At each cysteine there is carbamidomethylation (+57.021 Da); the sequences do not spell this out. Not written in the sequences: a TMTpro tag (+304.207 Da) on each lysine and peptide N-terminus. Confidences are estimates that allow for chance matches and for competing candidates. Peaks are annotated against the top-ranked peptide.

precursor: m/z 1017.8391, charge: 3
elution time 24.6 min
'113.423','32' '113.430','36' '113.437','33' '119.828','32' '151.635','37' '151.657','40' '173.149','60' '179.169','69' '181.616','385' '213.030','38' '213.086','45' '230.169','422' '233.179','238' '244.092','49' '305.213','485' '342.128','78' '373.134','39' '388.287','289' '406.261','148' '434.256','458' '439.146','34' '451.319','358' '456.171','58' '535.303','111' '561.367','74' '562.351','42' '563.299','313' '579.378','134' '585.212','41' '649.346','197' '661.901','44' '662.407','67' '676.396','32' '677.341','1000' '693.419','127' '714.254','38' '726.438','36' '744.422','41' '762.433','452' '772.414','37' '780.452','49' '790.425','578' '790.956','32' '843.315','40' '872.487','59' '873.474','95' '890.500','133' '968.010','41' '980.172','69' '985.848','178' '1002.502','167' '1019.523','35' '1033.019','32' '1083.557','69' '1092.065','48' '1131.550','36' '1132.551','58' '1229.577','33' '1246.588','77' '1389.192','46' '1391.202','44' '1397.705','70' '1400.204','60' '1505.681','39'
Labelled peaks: 451.319 y1 +K, 579.378 y2 +Q, 693.419 y3 +N, 434.256 b1 +E, 563.299 b2 +E, 677.341 b3 +N, 790.425 b4 +L, 1002.502 b6 +PD, 1131.550 b7 +E, 561.367 y2-H2O, 562.351 y2-NH3, 676.396 y3-NH3, 890.500 y5-H3PO4, 661.901 y6-H3PO4²⁺, 772.414 b4-H2O, 406.261 a1, 535.303 a2, 649.346 a3, 762.433 a4, 213.086 internal PD, 244.092 internal EN, 342.128 internal PDE, 373.134 internal ENE, 456.171 internal PDEN, 585.212 internal PDENE, 714.254 internal PDENEE, 305.213 intact tag, 662.407 y6-H3PO4²⁺+i
Ranked matches:
#1 EENLPDENEEQKQS[Phospho]NQK (99%)
PTMs: phosphorylation on S14 | Elemental formula: C106[13C]21H207N28[15N]6O49P | Theoretical neutral mass: 3050.5015 Da | Error: -2.0 ppm | Intensity explained: 64% | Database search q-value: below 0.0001 | From protein: Golgi integral membrane protein 4 (GOLIM4, O00461) | Protein positions: 570-586 | Species: Homo sapiens

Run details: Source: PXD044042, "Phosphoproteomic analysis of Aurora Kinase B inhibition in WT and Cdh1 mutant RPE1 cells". Organism: Homo sapiens. Sample conditions: strain: RPE1; material: cells; tmt mix: wild type and Cdh1 mutant, barasertib and untreated. Enzyme used for proteolysis: trypsin. Fragmentation: HCD; instrument: Orbitrap Eclipse.